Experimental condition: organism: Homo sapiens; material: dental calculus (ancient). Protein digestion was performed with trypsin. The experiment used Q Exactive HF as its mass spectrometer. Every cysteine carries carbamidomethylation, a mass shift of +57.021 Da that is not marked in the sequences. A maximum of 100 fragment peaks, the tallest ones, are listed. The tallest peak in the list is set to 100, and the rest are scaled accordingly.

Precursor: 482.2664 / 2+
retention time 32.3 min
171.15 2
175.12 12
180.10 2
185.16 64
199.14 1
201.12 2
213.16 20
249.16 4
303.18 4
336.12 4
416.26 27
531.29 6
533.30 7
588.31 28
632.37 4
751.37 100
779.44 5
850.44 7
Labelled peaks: {"y1": 175.12, "y3": 303.18, "y4": 416.26, "y5": 531.29, "y6": 588.31, "y7": 751.37, "y8": 850.44, "b2": 213.16, "a2": 185.16, "int YGD": 336.12}
ID: LVYGDLAGR (0.99)
Mods: none; Precursor mass error: -0.3 ppm; Backbone bonds with an ion: 7 of 8; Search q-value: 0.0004; Residues whose order the peaks leave open: A7-G8